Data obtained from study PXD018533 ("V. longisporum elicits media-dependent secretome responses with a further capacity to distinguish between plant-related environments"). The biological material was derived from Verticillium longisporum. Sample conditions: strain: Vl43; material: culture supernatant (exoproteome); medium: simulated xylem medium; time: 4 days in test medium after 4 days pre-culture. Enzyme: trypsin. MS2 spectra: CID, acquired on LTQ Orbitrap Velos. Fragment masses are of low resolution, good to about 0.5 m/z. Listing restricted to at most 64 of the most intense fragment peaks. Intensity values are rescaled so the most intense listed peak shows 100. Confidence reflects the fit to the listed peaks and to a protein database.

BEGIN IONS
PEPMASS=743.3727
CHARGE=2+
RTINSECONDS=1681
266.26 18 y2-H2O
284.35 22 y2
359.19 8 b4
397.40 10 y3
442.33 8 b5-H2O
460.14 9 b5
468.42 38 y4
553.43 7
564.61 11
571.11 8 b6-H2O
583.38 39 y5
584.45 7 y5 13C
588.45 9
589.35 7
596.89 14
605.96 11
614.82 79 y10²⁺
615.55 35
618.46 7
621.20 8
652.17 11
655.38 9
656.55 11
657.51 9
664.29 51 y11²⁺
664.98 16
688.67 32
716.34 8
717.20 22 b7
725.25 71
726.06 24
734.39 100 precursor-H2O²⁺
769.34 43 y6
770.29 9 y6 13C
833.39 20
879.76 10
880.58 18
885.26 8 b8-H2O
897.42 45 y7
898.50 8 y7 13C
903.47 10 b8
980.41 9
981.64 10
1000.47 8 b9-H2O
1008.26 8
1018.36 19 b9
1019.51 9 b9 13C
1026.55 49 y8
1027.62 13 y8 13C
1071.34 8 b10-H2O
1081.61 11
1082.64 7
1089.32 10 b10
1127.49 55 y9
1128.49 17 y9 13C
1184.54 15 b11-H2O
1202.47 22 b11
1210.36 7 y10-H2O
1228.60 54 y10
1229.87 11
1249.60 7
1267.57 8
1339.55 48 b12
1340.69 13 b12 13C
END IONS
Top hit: SAVTTEQWDAIHK (confident, 99%)
Mods: none
Formula: C65H100N18O22
Explained intensity: 68%
Bond coverage: 11 of 12
Order taken from the database: S1-A2